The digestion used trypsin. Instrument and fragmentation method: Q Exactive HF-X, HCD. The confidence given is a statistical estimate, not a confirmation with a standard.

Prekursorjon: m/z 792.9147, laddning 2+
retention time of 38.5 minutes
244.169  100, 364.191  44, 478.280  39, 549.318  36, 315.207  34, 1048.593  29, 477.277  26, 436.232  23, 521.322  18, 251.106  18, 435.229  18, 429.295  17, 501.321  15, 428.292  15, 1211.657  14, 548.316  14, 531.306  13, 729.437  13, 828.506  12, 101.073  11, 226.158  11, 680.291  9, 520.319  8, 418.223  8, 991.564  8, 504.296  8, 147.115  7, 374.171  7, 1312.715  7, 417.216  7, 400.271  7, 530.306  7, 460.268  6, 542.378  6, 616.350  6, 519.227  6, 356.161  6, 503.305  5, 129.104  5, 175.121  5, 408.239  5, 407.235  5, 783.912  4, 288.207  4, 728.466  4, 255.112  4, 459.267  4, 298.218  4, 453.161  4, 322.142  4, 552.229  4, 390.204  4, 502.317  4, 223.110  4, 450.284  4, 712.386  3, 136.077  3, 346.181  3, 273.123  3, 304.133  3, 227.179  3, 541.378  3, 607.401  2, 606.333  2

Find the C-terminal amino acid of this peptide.
Arginine [R].

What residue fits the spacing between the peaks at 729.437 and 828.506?
Delta = 99.069; match: valine (V) (residue mass 99.068).

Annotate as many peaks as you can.
175.121 -> y1+ | 400.271 -> y3+ | 501.321 -> y4+ | 616.350 -> y5+ | 729.437 -> y6+ | 828.506 -> y7+ | 991.564 -> y8+ | 1048.593 -> y9+ | 1211.657 -> y10+ | 606.333 -> y10++ | 1312.715 -> y11+ | 273.123 -> b3+ | 374.171 -> b4+ | 255.112 -> b3-H2O+ | 356.161 -> b4-H2O+ | 519.227 -> b5-H2O+ | 783.912 -> p-H2O++ | 304.133 -> internal TYG-H2O | 322.142 -> internal TYG | 101.073 -> imm(Q) | 136.077 -> imm(Y)

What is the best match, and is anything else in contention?
GSQTYGYVLDTPKR
Certainty: 0.99
Close rivals: none

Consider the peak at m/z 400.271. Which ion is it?
At m/z 400.271 the ion is y3+, which denotes the last 3 residues (PKR), charge 1+.

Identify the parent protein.
Fructokinase (KII88_01865, A0AB35FY96, Leuconostoc gelidum), residues 69 to 82 (shared; other genes: 1).

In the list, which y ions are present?
y1, y3, y4, y5, y6, y7, y8, y9, y10 and y11.